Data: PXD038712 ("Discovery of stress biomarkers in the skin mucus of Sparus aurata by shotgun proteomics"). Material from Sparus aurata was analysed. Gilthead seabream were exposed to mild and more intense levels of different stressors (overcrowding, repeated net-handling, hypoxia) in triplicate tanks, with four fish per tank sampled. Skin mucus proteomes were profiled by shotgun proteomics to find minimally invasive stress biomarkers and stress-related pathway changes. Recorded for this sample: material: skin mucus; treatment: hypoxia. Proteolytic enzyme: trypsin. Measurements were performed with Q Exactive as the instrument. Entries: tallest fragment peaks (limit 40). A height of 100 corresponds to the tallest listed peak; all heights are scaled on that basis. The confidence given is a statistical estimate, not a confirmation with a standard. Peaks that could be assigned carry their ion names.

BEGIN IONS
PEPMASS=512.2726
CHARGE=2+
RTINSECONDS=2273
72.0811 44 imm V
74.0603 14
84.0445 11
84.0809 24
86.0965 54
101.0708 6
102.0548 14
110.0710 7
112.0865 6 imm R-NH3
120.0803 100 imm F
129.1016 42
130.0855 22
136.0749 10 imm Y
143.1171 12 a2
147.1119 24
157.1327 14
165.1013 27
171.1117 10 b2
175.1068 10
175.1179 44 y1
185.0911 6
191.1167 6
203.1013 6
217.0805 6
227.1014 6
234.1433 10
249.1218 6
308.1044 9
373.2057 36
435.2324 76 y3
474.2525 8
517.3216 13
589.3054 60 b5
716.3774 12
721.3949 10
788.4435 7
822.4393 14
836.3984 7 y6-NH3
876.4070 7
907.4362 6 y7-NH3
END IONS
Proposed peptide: VAFRDPYR - medium, 70%